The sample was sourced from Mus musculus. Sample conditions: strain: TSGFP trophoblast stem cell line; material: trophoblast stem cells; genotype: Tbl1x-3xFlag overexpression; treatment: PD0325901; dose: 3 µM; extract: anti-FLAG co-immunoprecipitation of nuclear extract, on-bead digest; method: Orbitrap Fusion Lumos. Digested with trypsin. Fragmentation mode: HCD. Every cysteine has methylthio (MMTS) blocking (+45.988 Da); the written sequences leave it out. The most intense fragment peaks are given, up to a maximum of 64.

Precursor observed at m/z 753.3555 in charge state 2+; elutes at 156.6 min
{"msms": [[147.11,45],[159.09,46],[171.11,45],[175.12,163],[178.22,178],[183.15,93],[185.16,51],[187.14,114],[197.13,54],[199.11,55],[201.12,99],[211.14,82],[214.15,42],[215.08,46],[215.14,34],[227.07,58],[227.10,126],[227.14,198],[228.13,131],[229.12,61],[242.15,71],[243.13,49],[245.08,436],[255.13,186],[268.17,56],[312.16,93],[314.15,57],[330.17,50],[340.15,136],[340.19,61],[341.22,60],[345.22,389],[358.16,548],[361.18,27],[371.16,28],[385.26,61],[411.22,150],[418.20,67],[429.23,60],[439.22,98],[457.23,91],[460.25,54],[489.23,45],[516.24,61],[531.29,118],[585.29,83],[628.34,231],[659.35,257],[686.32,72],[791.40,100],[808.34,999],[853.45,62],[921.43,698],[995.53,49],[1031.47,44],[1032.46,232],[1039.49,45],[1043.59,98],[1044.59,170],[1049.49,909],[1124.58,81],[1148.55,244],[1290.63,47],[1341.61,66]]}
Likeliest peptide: EDLVQICGAADGIR (prob. 99%)
PTMs: only the fixed ones | Matched intensity: 67% | Cleavages seen: 10 of 13 | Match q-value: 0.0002 | Species: Mus musculus
Ion assignments: GI internal = 171.11 | y1 = 175.12 | DL-28 internal = 201.12 | QI-28 internal = 214.15 | b2-18 = 227.07 | VQ internal = 228.13 | DL internal = 229.12 | QI internal = 242.15 | b2 = 245.08 | a3 = 330.17 | b3-18 = 340.15 | LVQ internal = 341.22 | y3 = 345.22 | b3 = 358.16 | a4 = 429.23 | b4-18 = 439.22 | b4 = 457.23 | y4 = 460.25 | y10-18(2+) = 516.24 | y5 = 531.29 | b5 = 585.29 | y7 = 659.35 | y8 = 808.34 | y9 = 921.43 | y10-18 = 1031.47 | y10-17 = 1032.46 | y10 = 1049.49 | y11 = 1148.55